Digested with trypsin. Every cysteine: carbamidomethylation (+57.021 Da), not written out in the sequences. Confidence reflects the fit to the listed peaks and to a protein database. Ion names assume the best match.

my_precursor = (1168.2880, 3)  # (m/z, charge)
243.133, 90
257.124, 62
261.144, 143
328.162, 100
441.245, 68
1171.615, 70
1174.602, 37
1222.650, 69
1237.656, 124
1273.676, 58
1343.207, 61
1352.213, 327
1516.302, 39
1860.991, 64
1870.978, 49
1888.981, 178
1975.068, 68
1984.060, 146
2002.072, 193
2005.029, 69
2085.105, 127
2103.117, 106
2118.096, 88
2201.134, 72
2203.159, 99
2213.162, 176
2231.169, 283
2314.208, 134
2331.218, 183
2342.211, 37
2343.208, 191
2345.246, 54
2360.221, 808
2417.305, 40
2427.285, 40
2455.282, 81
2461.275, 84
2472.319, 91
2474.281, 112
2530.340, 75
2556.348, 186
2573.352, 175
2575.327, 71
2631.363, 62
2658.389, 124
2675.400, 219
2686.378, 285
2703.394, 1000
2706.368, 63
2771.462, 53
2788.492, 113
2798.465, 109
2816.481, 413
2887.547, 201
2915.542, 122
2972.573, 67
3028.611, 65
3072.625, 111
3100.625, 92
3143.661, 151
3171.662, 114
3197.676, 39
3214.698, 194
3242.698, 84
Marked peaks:
243.133: b2
257.124: internal-GGAA
261.144: y2
1171.615: b21-H2O++
1860.991: a17
1870.978: b17-H2O
1888.981: b17
1984.060: b18-H2O
2002.072: b18
2085.105: b19-H2O
2103.117: b19
2213.162: b20-H2O
2231.169: b20
2342.211: b21-H2O
2343.208: b21-NH3
2360.221: b21
2455.282: b22-H2O
2556.348: b23-H2O
2675.400: a24
2686.378: b24-NH3
2703.394: b24
2788.492: a25
2798.465: b25-H2O
2816.481: b25
2887.547: a26
2915.542: b26
2972.573: b27
3072.625: a29
3100.625: b29
3143.661: a30
3171.662: b30
3214.698: a31
3242.698: b31
Proposed peptide: ELIDSLSLSYNRARQAAITQEITEIVGGAAALE
Est. probability: 90%
Mods: none
Molecular formula: C151H252N42O53
Calculated monoisotopic mass: 3501.8315 Da
Error: +3.0 ppm
Share of listed intensity explained: 70%
Backbone bonds with an ion: 13 of 32
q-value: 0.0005